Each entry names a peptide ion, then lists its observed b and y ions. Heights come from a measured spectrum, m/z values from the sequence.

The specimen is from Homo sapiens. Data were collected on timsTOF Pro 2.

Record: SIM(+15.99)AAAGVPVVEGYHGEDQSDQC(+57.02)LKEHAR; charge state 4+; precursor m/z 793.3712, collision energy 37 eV
-----
348.159=84 (b3)
377.222=40 (y6 2+)
383.215=39 (y3)
419.196=100 (b4)
490.233=36 (b5)
512.258=66 (y4)
561.270=40 (b6)
578.780=21 (y9 2+)
618.292=36 (b7)
686.325=45 (y11 2+)
717.360=18 (b8)
743.839=67 (y12 2+)
808.360=64 (y13 2+)
836.871=61 (y14 2+)
905.400=76 (y15 2+)
986.932=41 (y16 2+)
1015.443=53 (y17 2+)
1041.526=23 (y8)
1129.498=34 (y19 2+)
1129.505=44 (b22 2+)
1179.032=41 (y20 2+)
1227.559=49 (y21 2+)
1371.643=32 (y11)
-----

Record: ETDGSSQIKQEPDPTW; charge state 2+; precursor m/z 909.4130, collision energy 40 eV
-----
306.145=59 (y2)
403.198=93 (y3)
518.225=39 (y4)
577.210=69 (b6)
615.277=55 (y5)
818.353=57 (b8)
872.378=16 (y7)
946.448=9 (b9)
1000.473=55 (y8)
1113.557=72 (y9)
1203.549=41 (b11)
1415.629=48 (b13)
1587.729=100 (y14)
-----

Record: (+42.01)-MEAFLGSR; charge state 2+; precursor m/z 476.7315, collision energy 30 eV
-----
303.101=16 (b2)
319.172=100 (y3)
432.257=99 (y4)
579.325=76 (y5)
650.362=85 (y6)
-----

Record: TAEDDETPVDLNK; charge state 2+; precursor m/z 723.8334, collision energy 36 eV
-----
302.135=34 (b3)
489.267=64 (y4)
532.189=27 (b5)
661.231=37 (b6)
685.388=100 (y6)
762.279=50 (b7)
786.436=31 (y7)
859.332=45 (b8)
915.478=38 (y8)
1030.505=19 (y9)
1145.532=33 (y10)
1274.575=24 (y11)
-----

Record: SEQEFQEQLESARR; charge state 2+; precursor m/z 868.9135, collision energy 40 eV
-----
345.140=100 (b3)
402.257=31 (y3)
474.183=35 (b4)
489.289=42 (y4)
749.310=42 (b6)
859.474=15 (y7)
988.517=15 (y8)
-----

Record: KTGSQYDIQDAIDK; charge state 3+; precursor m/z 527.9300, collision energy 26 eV
-----
374.203=51 (b4)
375.224=42 (y3)
446.261=71 (y4)
502.262=42 (b5)
561.288=50 (y5)
604.283=90 (b11 2+)
665.325=44 (b6)
689.346=52 (y6)
780.352=92 (b7)
802.430=100 (y7)
917.457=20 (y8)
1080.521=27 (y9)
-----

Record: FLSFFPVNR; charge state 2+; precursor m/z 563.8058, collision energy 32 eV
-----
261.160=57 (b2)
348.192=70 (b3)
485.283=48 (y4)
632.352=100 (y5)
642.329=85 (b5)
779.420=31 (y6)
838.450=47 (b7)
866.452=83 (y7)
979.536=57 (y8)
-----

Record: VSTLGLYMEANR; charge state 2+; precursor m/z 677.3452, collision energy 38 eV
-----
360.199=47 (y3)
458.261=44 (b5)
489.242=26 (y4)
571.345=39 (b6)
620.282=41 (y5)
783.345=48 (y6)
896.429=33 (y7)
953.451=100 (y8)
1066.535=40 (y9)
1167.583=32 (y10)
1254.615=32 (y11)
-----

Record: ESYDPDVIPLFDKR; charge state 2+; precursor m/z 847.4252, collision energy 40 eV
-----
303.214=54 (y2)
380.145=87 (b3)
495.172=100 (b4)
678.393=46 (y5)
707.252=64 (b6)
775.446=36 (y6)
806.320=42 (b7)
888.530=47 (y7)
919.404=56 (b8)
987.599=21 (y8)
1102.625=45 (y9)
1129.541=30 (b10)
1199.678=55 (y10)
1276.610=58 (b11)
1314.705=31 (y11)
-----

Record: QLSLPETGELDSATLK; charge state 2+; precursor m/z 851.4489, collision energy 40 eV
-----
242.150=54 (b2)
329.182=100 (b3)
361.245=43 (y3)
432.282=42 (y4)
442.266=38 (b4)
519.314=92 (y5)
634.341=38 (y6)
668.361=52 (b6)
747.425=46 (y7)
769.409=24 (b7)
826.430=36 (b8)
876.467=21 (y8)
933.489=9 (y9)
1034.536=39 (y10)
1260.632=30 (y12)
1373.716=44 (y13)
-----

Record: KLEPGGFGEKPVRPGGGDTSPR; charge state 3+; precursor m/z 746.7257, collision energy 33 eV
-----
371.229=77 (b3)
460.251=67 (y4)
746.343=21 (y8)
843.396=56 (y9)
857.437=52 (y17 2+)
889.963=100 (b18 2+)
934.474=70 (y19 2+)
999.497=77 (y10)
1055.537=43 (y21 2+)
-----

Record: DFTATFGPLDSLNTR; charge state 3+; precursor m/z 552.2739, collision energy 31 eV
-----
263.103=42 (b2)
364.150=44 (b3)
390.210=57 (y3)
458.248=77 (y8 2+)
503.294=46 (y4)
536.235=18 (b5)
590.326=29 (y5)
683.304=38 (b6)
705.353=100 (y6)
740.325=81 (b7)
818.437=25 (y7)
915.489=42 (y8)
972.511=38 (y9)
-----

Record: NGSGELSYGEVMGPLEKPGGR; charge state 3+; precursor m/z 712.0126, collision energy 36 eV
-----
316.125=26 (b4)
386.215=49 (y4)
514.310=6 (y5)
521.279=63 (y10 2+)
643.352=100 (y6)
756.436=77 (y7)
788.893=63 (y15 2+)
845.435=68 (y16 2+)
910.510=39 (y9)
938.467=60 (y18 2+)
981.983=80 (y19 2+)
1041.551=64 (y10)
1093.480=74 (b11)
1689.863=42 (y16)
-----